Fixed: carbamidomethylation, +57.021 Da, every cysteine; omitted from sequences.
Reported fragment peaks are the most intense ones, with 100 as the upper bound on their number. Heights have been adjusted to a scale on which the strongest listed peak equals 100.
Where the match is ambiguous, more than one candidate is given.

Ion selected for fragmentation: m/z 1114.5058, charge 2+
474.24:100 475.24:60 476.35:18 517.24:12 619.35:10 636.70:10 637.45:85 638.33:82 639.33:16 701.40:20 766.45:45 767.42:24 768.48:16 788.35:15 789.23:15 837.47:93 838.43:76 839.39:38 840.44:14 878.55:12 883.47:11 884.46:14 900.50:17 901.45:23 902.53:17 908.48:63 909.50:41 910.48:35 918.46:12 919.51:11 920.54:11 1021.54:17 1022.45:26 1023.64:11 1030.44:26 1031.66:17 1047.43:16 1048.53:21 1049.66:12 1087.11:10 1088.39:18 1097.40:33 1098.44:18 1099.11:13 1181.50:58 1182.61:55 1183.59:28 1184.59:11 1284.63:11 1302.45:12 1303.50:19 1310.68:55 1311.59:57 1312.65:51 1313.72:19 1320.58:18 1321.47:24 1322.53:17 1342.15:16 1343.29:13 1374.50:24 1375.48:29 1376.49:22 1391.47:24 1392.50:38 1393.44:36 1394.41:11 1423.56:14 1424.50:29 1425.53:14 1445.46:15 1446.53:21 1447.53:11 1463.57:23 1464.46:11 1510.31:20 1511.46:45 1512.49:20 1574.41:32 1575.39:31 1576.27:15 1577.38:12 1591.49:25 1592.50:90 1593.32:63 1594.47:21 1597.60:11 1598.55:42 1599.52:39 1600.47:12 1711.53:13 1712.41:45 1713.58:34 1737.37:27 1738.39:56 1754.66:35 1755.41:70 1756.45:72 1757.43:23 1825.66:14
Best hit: GCDALNSSLECLAAEYPMVK
P(correct): 0.99
Molecular formula: C93H150N24O33S3
Precursor mass error: +0.5 ppm
Backbone bonds with an ion: 9 of 19
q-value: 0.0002
From protein: Phosducin (Pdc, P20942)
Protein positions: 147-166
Stretches of unproven order: G1-L5, N6-L9, P17-K20
Identified fragments:
474.24: y4
637.45: y5
766.45: y6
837.47: y7
908.48: y8
1021.54: y9
1181.50: y10
1310.68: y11
517.24: b5
918.46: b9
1047.43: b10
1320.58: b12
1754.66: b16
619.35: y5-H2O
788.35: b8-NH3
900.50: b9-H2O
901.45: b9-NH3
1030.44: b10-NH3
1303.50: b12-NH3
767.42: y6 iso1
902.53: b9-NH3 iso1
909.50: y8 iso1
1311.59: y11 iso1

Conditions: Species sampled: Rattus norvegicus. Sample conditions: strain: Brown Norway; material: retina. Digested with trypsin. Analysis was carried out on LTQ Orbitrap Velos. Fragment tolerance: 0.5 m/z.